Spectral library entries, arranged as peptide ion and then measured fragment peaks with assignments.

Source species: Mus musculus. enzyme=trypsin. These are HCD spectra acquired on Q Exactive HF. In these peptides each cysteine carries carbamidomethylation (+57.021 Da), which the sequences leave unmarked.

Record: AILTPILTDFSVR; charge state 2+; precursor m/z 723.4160
120.080=23 [F immonium]
129.102=28
136.075=14
147.112=11
157.133=50 [a2]
169.133=6
175.118=17 [y1]
181.097=18
183.149=22 [internal-PI-CO]
185.128=74 [b2]
187.143=14 [internal-LT-CO]
197.128=22 [internal-LT-H2O]
199.179=6
211.144=22 [internal-PI]
212.103=15
215.139=32 [internal-LT]
230.112=19
244.165=22
245.095=16
294.179=25
296.196=7
297.154=14
298.211=18 [b3]
304.951=9
304.992=9
310.211=6
325.149=21
325.187=6
358.178=14
376.260=6
508.287=28 [y4]
521.269=6
837.440=24 [y7]
950.513=12
1047.579=100 [y9]
1049.575=6
1086.665=7
1087.673=21
1148.626=14 [y10]
1261.708=6 [y11]
Confidence in the match: high, 99%

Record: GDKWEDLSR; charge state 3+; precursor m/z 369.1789
120.081=36
127.050=34
129.102=82
130.065=52
130.086=8
132.080=7
136.075=14
145.060=8 [a2]
147.112=13
157.060=11
158.092=23 [y1-NH3]
159.091=25 [W immonium]
170.059=13
173.056=8 [b2]
173.091=12
175.118=73 [y1]
201.122=21 [internal-LS]
207.112=19
209.091=8
226.118=21
230.120=9
244.130=7 [internal-DK]
245.123=23 [y2-NH3]
262.150=100 [y2]
276.166=8
283.139=13 [b3-H2O]
310.175=13
340.159=8
357.222=7 [y3-H2O]
375.234=62 [y3]
389.250=11
430.204=7 [internal-DKW]
472.250=7 [y4-H2O]
487.225=13 [b4]
490.260=43 [y4]
502.297=11
536.321=17
601.292=15 [y5-H2O]
619.302=18 [y5]
805.380=26 [y6]
Confidence in the match: high, 99%

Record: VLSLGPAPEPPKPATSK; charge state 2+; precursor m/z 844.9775
129.102=24 [y1-H2O]
147.112=30 [y1]
150.434=13
175.119=31
185.164=19 [a2]
213.158=62 [b2]
223.775=47
295.115=14
300.191=25 [b3]
323.208=18 [internal-PPK]
428.286=17
503.276=21 [y5]
515.276=18
825.481=100 [y8]
826.497=23
827.461=23
1051.563=60 [y10]
1219.665=24 [y12]
1276.681=28 [y13]
Confidence in the match: high, 99%